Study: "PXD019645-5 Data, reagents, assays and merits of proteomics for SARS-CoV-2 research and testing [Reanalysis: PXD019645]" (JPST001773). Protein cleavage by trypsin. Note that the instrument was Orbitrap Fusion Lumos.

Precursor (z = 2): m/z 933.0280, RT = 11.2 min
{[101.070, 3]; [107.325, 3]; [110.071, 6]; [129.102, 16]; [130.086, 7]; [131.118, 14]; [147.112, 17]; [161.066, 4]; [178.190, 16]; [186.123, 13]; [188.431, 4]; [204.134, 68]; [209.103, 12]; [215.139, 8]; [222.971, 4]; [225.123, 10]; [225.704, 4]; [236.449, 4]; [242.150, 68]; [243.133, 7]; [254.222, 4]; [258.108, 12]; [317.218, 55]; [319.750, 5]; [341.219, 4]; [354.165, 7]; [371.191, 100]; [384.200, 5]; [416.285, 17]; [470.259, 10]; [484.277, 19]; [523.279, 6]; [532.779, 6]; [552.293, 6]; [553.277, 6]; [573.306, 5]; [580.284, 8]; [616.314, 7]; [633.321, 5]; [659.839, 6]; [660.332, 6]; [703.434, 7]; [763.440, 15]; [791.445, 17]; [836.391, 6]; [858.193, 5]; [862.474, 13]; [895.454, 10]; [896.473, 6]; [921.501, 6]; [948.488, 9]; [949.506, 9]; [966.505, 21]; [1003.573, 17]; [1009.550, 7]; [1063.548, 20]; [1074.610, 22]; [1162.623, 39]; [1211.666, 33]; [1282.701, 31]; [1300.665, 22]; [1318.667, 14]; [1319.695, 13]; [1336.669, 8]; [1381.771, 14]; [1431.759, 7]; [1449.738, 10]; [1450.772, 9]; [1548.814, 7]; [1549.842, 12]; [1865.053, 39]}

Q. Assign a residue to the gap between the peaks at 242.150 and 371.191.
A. The observed gap, 129.041, agrees with the residue mass of glutamate (E), 129.043.

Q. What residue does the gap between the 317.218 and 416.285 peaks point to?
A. The observed gap, 99.067, agrees with the residue mass of valine (V), 99.068.

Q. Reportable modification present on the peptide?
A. None to report.

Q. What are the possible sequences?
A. {"LQEIVAHASNVSSLVLGK": 0.99}

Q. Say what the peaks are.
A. {"Q immonium": 101.070, "H immonium": 110.071, "y1-H2O": 129.102, "y1-NH3": 130.086, "y1": 147.112, "y2-H2O": 186.123, "y2": 204.134, "int. AH": 209.103, "int. EI-CO": 215.139, "b2-NH3": 225.123, "b2": 242.150, "int. EI": 243.133, "int. QE": 258.108, "y3": 317.218, "b3-NH3": 354.165, "b3": 371.191, "y4": 416.285, "int. QEIV": 470.259, "b4": 484.277, "b10-H2O++": 523.279, "b11-NH3++": 573.306, "b12-H2O++": 616.314, "b13-H2O++": 659.839, "b13-NH3++": 660.332, "y7": 703.434, "a7": 763.440, "b7": 791.445, "b8": 862.474, "b9": 949.506, "y10": 1003.573, "b10": 1063.548, "y11": 1074.610, "b11": 1162.623, "y12": 1211.666, "y13": 1282.701, "b13-H2O": 1318.667, "b13": 1336.669, "y14": 1381.771, "b14-H2O": 1431.759, "b15": 1548.814}